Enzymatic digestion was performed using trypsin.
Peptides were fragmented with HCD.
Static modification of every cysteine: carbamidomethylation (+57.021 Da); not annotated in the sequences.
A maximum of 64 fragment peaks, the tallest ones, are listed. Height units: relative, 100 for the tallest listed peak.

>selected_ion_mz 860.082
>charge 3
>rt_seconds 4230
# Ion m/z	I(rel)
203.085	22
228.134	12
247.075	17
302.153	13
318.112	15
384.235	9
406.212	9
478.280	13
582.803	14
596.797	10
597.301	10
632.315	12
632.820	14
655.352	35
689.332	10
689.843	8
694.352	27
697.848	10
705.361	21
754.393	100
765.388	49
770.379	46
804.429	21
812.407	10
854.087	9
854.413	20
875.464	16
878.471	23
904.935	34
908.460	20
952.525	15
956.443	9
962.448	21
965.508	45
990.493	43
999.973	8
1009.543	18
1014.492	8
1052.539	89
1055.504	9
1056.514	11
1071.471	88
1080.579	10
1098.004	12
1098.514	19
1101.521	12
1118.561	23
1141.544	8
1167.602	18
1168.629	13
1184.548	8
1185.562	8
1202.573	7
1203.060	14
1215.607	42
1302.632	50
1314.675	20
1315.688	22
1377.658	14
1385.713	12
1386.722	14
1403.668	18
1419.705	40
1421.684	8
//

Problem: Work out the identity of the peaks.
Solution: 228.134 b2; 302.153 int LMG; 384.235 b3; 655.352 b6; 689.332 y11-NH3++; 697.848 y11++; 754.393 y12++; 770.379 b7; 854.087 parent-H2O+++; 854.413 parent-NH3+++; 904.935 y15++; 956.443 b9; 962.448 y16++; 999.973 b18++; 1056.514 b19++; 1071.471 b10; 1098.004 y19++; 1098.514 y19++ isotope; 1141.544 y9; 1184.548 b11; 1202.573 b21++; 1377.658 y11-NH3; 1419.705 b13-H2O

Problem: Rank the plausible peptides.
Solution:
1. NLRGVDDGEDIPREMLMGIYER (confidence 0.99)

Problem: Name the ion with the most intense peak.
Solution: m/z 754.393 is y12++: the last 12 residues (IPREMLMGIYER), charge 2+.

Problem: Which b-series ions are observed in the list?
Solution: b2, b3, b6, b7, b9, b10, b11, b18, b19 and b21.